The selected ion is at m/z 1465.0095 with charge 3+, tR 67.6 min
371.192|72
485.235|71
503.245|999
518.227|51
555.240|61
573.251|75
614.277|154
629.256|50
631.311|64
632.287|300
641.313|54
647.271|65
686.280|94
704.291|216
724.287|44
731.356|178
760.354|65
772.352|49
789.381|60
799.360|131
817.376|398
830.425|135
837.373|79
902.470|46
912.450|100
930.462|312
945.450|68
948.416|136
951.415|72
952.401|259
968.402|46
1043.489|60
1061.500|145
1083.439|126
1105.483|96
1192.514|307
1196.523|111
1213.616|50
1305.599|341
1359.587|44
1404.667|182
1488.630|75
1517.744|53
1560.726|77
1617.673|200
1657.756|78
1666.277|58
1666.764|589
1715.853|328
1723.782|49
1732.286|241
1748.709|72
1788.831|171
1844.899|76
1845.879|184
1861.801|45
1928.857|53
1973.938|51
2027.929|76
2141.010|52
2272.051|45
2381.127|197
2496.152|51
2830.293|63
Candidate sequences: {"GIEASDMLLMPDSN[Deamidated]TAHIDPFYEEPTLVLSC[Carbamidomethyl]DVVEPSDGK": 0.90}
Error: +1.3 ppm; Explained intensity: 74%; Bonds covered: 22 of 39; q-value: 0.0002; Species: Cupriavidus necator; Neutral mass: 4392.007 Da; Order not shown by the fragments: G1-A4, S5-D6, P11-D12, S13-I18, P20-Y22, P25-T26, P36-K40
Peak labels:
371.192|72 (b4)
485.235|71 (y5-18)
503.245|999 (y5)
518.227|51 (unknown)
555.240|61 (b6-18)
573.251|75 (b6)
614.277|154 (y6-18)
629.256|50 (unknown)
631.311|64 (unknown)
632.287|300 (y6)
641.313|54 (unknown)
647.271|65 (unknown)
686.280|94 (b7-18)
704.291|216 (b7)
724.287|44 (unknown)
731.356|178 (y7)
760.354|65 (unknown)
772.352|49 (unknown)
789.381|60 (a8)
799.360|131 (b8-18)
817.376|398 (b8)
830.425|135 (y8)
837.373|79 (unknown)
902.470|46 (a9)
912.450|100 (b9-18)
930.462|312 (b9)
945.450|68 (y9)
948.416|136 (unknown)
951.415|72 (unknown)
952.401|259 (unknown)
968.402|46 (unknown)
1043.489|60 (b10-18)
1061.500|145 (b10)
1083.439|126 (unknown)
1105.483|96 (y10)
1192.514|307 (y11)
1196.523|111 (unknown)
1213.616|50 (unknown)
1305.599|341 (y12)
1359.587|44 (unknown)
1404.667|182 (y13)
1488.630|75 (unknown)
1517.744|53 (y14)
1560.726|77 (y28(2+))
1617.673|200 (unknown)
1657.756|78 (y30-18(2+))
1666.277|58 (unknown)
1666.764|589 (y30(2+))
1715.853|328 (y16)
1723.782|49 (y31-17(2+))
1732.286|241 (y31(2+))
1748.709|72 (unknown)
1788.831|171 (y32(2+))
1844.899|76 (y17)
1845.879|184 (unknown)
1861.801|45 (unknown)
1928.857|53 (unknown)
1973.938|51 (y18)
2027.929|76 (unknown)
2141.010|52 (unknown)
2272.051|45 (unknown)
2381.127|197 (y21)
2496.152|51 (y22)
2830.293|63 (unknown)

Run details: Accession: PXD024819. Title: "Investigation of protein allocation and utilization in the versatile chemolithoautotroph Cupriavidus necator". The sample originates from Cupriavidus necator H16. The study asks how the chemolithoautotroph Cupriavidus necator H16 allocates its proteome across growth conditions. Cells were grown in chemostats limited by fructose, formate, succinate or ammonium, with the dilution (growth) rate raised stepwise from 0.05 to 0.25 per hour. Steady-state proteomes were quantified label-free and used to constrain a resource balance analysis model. Conditions of this sample: strain: H16 (DSM 428); genome: GCA_000009285.2; material: whole cells; setting: chemostat steady state; medium: minimal medium, ammonium limitation (fructose carbon source); dilution rate: 0.25 per hour. Enzyme: trypsin. Spectra were recorded on Q Exactive HF using HCD fragmentation.